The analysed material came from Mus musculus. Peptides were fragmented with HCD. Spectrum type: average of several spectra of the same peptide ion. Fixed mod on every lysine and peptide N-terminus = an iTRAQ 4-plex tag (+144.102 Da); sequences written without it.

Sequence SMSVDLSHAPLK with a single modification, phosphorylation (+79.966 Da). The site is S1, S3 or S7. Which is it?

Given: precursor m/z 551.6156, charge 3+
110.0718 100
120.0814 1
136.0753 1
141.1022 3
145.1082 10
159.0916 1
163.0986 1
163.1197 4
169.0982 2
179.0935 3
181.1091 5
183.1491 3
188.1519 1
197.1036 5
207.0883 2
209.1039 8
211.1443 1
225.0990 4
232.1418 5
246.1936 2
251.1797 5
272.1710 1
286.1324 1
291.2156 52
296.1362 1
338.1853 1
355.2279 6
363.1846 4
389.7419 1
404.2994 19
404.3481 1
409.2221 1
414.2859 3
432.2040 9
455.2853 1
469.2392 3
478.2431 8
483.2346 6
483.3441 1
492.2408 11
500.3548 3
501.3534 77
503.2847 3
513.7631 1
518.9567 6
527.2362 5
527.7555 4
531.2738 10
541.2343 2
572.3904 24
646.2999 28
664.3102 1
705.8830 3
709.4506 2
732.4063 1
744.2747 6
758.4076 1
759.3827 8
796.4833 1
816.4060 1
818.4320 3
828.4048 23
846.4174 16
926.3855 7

The assignment to S3 agrees with b(1) at 232.1418 and b(2) at 363.1846, while the assignment to S1 does not. With the modification on S3 there is a fit to y(7)++ at 455.2853, b(5) at 744.2747 and y(6) at 796.4833; with it on S7 there is not. The peptide is SMS[Phospho]VDLSHAPLK, with the modification on S3.

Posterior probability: 99%
Marked peaks: 291.2156 y(1); 404.2994 y(2); 501.3534 y(3); 251.1797 y(3)++; 572.3904 y(4); 709.4506 y(5); 355.2279 y(5)++; 796.4833 y(6); 455.2853 y(7)++; 232.1418 b(1); 363.1846 b(2); 744.2747 b(5); 541.2343 b(8)++; 483.3441 y(3)-H2O; 389.7419 y(6)-H2O++; 432.2040 b(3)-H3PO4; 531.2738 b(4)-H3PO4; 646.2999 b(5)-H3PO4; 759.3827 b(6)-H3PO4; 846.4174 b(7)-H3PO4; 926.3855 b(7)-H2O; 492.2408 b(8)-H3PO4++; 527.7555 b(9)-H3PO4++; 518.9567 precursor-H3PO4+++; 141.1022 int. AP-CO; 169.0982 int. AP; 181.1091 int. HA-CO; 183.1491 int. PL-CO; 197.1036 int. SH-CO; 207.0883 int. SH-H2O; 209.1039 int. HA; 211.1443 int. PL; 225.0990 int. SH; 296.1362 int. SHA; 338.1853 int. LSH; 409.2221 int. LSHA; 110.0718 H immonium; 145.1082 tag ion